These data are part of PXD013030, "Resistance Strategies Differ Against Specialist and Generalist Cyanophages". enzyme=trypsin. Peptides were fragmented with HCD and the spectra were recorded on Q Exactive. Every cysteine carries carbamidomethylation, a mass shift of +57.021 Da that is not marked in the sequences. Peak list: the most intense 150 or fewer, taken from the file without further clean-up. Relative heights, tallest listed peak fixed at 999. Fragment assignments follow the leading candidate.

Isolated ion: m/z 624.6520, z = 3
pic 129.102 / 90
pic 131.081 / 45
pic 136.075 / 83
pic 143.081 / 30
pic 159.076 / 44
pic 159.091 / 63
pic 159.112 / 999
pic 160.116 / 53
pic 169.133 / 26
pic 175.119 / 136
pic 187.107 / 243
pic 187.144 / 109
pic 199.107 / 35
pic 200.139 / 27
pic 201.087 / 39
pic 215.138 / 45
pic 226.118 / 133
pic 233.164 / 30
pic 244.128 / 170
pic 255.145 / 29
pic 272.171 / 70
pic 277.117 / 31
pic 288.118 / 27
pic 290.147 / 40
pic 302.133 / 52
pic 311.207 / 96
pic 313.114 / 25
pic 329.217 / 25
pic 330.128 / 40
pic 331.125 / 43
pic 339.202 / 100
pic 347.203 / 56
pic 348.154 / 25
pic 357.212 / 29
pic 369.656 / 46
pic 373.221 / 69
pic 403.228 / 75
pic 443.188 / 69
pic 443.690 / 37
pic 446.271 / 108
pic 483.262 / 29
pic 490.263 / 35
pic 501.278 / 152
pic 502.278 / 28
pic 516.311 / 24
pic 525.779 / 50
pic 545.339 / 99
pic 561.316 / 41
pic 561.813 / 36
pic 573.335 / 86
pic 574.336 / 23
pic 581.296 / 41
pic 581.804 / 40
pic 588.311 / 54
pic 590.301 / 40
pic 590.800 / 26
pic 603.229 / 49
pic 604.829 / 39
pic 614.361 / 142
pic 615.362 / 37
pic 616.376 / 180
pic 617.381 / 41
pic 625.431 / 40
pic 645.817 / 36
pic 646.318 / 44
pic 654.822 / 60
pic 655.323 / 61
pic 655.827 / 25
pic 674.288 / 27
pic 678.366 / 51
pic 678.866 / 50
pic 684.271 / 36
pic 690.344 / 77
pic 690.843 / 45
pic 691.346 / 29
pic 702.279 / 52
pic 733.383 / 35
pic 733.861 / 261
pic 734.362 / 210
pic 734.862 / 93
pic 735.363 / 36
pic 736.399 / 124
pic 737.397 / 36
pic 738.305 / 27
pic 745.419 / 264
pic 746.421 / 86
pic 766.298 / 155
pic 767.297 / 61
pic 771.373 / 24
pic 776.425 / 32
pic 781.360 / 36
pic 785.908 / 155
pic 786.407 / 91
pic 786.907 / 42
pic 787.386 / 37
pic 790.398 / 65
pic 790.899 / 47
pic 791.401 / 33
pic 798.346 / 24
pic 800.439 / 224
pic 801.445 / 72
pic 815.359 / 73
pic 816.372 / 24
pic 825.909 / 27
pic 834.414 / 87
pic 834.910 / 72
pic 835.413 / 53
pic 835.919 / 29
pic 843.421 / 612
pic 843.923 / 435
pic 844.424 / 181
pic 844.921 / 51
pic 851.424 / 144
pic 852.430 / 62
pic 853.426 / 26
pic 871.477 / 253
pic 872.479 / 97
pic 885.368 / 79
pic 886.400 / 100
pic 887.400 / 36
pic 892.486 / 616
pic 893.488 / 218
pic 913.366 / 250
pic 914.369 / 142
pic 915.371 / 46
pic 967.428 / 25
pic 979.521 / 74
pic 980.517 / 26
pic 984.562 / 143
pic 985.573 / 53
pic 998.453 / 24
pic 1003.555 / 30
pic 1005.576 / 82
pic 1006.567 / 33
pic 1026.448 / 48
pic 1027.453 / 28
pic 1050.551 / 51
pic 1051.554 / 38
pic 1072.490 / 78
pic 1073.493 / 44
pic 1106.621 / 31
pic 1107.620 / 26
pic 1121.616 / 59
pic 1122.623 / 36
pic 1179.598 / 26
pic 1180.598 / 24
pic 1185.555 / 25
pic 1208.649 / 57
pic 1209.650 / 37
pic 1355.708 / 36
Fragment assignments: 175.119 y1 | 272.171 y2 | 373.221 y3 | 501.278 y4 | 614.361 y5 | 800.439 y6 | 871.477 y7 | 984.562 y8 | 1121.616 y9 | 561.316 y9++ | 1208.649 y10 | 604.829 y10++ | 1355.708 y11 | 678.366 y11++ | 785.908 y13++ | 843.421 y14++ | 187.107 b2 | 302.133 b3 | 255.145 y2-NH3 | 483.262 y4-H2O | 733.383 y12-H2O++ | 834.414 y14-H2O++ | 159.112 a2 | 199.107 int TP | 313.114 int DSQ-H2O | 331.125 int DSQ | 159.091 W immonium | 160.116 a2 M+1 | 502.278 y4 M+1 | 561.813 y9++ M+1 | 615.362 y5 M+1 | 678.866 y11++ M+1 | 786.407 y13++ M+1 | 786.907 y13++ M+2 | 801.445 y6 M+1 | 834.910 y14-H2O++ M+1 | 835.413 y14-H2O++ M+2 | 835.919 y14-H2O++ M+3 | 843.923 y14++ M+1 | 844.424 y14++ M+2 | 844.921 y14++ M+3 | 872.479 y7 M+1 | 985.573 y8 M+1 | 1122.623 y9 M+1 | 1209.650 y10 M+1
Suggested sequence: SVDSQFSHLAWIQTPR (0.99)
PTMs: none; Molecular formula: C84H126N24O25; Calculated mass: 1870.9326 Da; Error: +0.8 ppm; Explained intensity: 43%; Cleavages seen: 13 of 15; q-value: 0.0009; Neutral mass: 1870.934 Da; Residues the ladder does not order: S1-V2, S4-Q5